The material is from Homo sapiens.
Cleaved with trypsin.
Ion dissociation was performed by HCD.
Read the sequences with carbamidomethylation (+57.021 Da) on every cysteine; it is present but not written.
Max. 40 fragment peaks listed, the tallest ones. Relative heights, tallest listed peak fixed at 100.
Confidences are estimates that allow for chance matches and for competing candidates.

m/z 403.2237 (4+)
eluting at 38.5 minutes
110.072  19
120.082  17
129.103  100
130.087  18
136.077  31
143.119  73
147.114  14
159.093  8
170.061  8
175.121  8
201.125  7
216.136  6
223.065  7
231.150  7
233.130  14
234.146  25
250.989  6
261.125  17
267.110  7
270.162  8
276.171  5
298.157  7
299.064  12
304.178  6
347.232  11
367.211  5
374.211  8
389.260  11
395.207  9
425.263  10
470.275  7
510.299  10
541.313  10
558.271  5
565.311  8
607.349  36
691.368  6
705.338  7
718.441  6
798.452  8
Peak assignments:
mz,ion
110.07,Imm-H
120.08,Imm-F
129.10,y1-H2O
130.09,y1-NH3
136.08,Imm-Y
143.12,a2
147.11,y1
201.13,int(IS)
216.14,y2-H2O
233.13,int(PY-CO)
234.15,y2
261.13,int(PY)
267.11,int(EH)
276.17,int(FK)
304.18,y5²⁺
347.23,y3
374.21,int(PYI)
395.21,int(KEH)
510.30,y4
558.27,int(KEHY)
565.31,b5
607.35,y5
Peptide call: GIKEHYFKPYISK, 0.99
Elemental formula: C78H116N18O19; Mass error: -0.4 ppm; Intensity explained: 76%; Bonds covered: 6 of 12; Protein match: Retinoblastoma-like protein 1 (RBL1, P28749); Protein positions: 265-277; Precursor neutral mass: 1608.866 Da